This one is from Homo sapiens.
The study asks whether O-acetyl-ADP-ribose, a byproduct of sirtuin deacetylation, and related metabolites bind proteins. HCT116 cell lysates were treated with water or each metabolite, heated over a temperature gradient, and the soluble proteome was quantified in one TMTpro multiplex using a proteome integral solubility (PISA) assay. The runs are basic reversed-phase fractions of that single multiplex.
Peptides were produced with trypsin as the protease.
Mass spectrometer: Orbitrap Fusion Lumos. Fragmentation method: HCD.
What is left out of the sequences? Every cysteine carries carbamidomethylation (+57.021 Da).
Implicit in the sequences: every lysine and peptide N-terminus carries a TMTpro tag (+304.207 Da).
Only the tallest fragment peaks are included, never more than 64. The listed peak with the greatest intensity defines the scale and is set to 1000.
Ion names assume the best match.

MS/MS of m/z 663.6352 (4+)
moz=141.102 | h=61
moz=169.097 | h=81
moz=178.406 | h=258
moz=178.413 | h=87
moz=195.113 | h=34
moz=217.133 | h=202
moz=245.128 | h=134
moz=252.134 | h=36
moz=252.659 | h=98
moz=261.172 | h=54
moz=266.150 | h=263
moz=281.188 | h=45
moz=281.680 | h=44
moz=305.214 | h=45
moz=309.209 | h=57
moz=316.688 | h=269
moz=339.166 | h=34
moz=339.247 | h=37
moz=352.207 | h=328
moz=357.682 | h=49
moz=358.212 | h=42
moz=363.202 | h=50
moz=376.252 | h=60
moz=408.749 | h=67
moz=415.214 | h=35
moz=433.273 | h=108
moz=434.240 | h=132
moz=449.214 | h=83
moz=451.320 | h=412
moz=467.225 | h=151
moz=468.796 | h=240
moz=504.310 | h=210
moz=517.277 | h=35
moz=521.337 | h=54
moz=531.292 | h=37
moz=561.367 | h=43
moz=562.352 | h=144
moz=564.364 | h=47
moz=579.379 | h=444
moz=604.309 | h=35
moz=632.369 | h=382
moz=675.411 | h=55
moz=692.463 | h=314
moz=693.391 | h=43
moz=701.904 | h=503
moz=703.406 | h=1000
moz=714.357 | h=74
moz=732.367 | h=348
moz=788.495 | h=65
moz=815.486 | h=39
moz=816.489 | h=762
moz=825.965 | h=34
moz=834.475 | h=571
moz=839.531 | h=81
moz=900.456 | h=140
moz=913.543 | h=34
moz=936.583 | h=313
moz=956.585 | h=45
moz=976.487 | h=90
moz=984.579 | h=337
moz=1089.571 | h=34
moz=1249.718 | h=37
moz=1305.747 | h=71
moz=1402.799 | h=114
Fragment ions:
451.32,y(1)
579.38,y(2)
692.46,y(3)
839.53,y(4)
936.58,y(5)
468.80,y(5)²⁺
1305.75,y(9)
1402.80,y(10)
701.90,y(10)²⁺
834.48,y(13)²⁺
376.25,b(1)
433.27,b(2)
504.31,b(3)
632.37,b(4)
703.41,b(5)
816.49,b(6)
913.54,b(7)
984.58,b(8)
1249.72,b(11)
561.37,y(2)-H2O
562.35,y(2)-NH3
281.68,y(2)-NH3²⁺
693.39,y(10)-NH3²⁺
825.97,y(13)-NH3²⁺
675.41,a(5)
788.50,a(6)
956.59,a(8)
141.10,internal PA-CO
169.10,internal PA
195.11,internal PP
217.13,internal PF-CO
245.13,internal PF
252.13,internal PPG
266.15,internal PAP
339.17,internal PPGS
358.21,internal PFL
363.20,internal PAPP
434.24,internal PAPPA
467.23,internal PPGSQ
517.28,internal PPAPPG
531.29,internal PAPPAP
305.21,cleaved tag
ID: AGAQALPAPPAPPGSQPFLQK
Certainty: very strong
Modifications: only the fixed ones | Theoretical neutral mass: 2650.5092 Da | Matched intensity: 77% | Bond coverage: 15 of 20 | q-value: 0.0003 | Protein match: WAS/WASL-interacting protein family member 3 (WIPF3, A6NGB9) | Protein's organism: Homo sapiens | Precursor neutral mass: 2650.512 Da | Residues the ladder does not order: P9-A11, P13-Q16